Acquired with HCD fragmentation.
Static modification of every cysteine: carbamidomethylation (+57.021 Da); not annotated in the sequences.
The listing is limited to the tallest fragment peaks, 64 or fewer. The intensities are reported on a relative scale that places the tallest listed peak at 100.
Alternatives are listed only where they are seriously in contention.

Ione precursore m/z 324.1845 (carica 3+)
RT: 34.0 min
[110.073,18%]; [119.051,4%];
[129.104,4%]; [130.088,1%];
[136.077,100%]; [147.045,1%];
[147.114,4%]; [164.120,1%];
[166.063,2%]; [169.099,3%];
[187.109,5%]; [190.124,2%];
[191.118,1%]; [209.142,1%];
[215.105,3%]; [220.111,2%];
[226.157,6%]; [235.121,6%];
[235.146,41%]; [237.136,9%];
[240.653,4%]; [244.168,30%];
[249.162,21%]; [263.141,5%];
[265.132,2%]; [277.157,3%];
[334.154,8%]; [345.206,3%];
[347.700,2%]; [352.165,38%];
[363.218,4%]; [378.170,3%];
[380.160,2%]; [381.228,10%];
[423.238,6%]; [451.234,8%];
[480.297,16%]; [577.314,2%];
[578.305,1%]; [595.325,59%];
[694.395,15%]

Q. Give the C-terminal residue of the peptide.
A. K = lysine.

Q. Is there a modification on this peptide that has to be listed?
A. Modifications to report: none.

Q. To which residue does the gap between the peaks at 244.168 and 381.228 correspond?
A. The gap equals 137.060 and corresponds to histidine (H), which has a residue mass of 137.059.

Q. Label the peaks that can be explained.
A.
mz,ion
147.114,y1+ +K
244.168,y2+ +P
381.228,y3+ +H
191.118,y3++
480.297,y4+ +V
240.653,y4++
595.325,y5+ +D
694.395,y6+ +V
347.700,y6++
277.157,b2+ +LY
129.104,y1-H2O+
130.088,y1-NH3+
226.157,y2-H2O+
363.218,y3-H2O+
577.314,y5-H2O+
249.162,a2+
187.109,internal-VD-CO
209.142,internal-VH-CO
215.105,internal-VD
235.121,internal-HP
235.146,internal-YV-CO
237.136,internal-VH
263.141,internal-YV
352.165,internal-DVH
378.170,internal-YVD
451.234,internal-VDVH
110.073,imm. H
136.077,imm. Y

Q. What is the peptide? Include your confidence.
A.
1) LYVDVHPK: firm

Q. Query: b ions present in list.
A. b2.

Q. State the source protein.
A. Fc receptor-like protein 4 (FCRL4, Q96PJ5), residues 450 to 457.

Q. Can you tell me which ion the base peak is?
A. The identity of the m/z 136.077 peak is imm. Y: the immonium ion of tyrosine.